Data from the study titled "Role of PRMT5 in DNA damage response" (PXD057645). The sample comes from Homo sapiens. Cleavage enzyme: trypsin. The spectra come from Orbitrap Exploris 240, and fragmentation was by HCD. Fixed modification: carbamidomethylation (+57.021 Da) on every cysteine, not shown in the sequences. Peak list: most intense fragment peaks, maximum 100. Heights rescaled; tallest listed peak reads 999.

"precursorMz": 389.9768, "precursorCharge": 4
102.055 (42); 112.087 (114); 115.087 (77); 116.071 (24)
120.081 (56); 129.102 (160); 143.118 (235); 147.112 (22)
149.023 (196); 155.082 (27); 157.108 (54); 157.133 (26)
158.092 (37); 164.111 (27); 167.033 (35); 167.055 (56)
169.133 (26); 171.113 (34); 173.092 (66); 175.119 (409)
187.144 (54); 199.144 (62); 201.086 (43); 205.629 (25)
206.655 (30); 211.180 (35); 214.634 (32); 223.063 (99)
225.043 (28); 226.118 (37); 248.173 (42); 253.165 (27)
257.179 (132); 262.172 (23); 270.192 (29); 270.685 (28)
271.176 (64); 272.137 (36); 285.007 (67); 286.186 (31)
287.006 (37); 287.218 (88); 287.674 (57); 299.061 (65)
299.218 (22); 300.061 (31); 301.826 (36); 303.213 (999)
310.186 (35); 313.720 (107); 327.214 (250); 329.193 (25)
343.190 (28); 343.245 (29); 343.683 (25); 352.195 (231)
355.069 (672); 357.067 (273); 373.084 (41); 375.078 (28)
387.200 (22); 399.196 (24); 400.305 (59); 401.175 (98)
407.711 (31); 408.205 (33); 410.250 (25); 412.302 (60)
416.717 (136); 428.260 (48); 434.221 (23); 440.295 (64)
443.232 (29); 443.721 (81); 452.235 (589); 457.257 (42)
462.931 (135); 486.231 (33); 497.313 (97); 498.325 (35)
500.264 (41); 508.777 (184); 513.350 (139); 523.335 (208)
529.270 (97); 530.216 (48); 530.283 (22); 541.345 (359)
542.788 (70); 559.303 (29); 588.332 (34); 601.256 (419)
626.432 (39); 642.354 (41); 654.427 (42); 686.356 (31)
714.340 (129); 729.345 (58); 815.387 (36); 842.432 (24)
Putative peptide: GIRLTIAEERDKR [secure]
Calculated mass: 1555.8794 Da | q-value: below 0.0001
Assigned peaks:
102.055 → E immonium
112.087 → R-NH3 immonium
143.118 → a2
157.108 → y1-H2O
158.092 → y1-NH3
164.111 → b3²⁺
171.113 → b2
173.092 → int(AE-CO)
175.119 → y1
201.086 → int(AE)
262.172 → b5-H2O²⁺
270.192 → int(IR)
271.176 → b5²⁺
272.137 → int(RD)
286.186 → y2-NH3
287.674 → y4²⁺
299.218 → a3
301.826 → y7³⁺
303.213 → y2
310.186 → b3-NH3
327.214 → b3
343.190 → y5-H2O²⁺
343.683 → y5-NH3²⁺
352.195 → y5²⁺
401.175 → int(ERD)
407.711 → y6-H2O²⁺
408.205 → y6-NH3²⁺
412.302 → a4
416.717 → y6²⁺
440.295 → b4
443.232 → y7-H2O²⁺
443.721 → y7-NH3²⁺
452.235 → y7²⁺
462.931 → y11³⁺
486.231 → int(AEER)
500.264 → y8-NH3²⁺
508.777 → y8²⁺
513.350 → a5
523.335 → b5-H2O
529.270 → int(ERDK)
530.216 → int(EERD)
541.345 → b5
559.303 → y9²⁺
626.432 → a6
654.427 → b6
686.356 → y5-NH3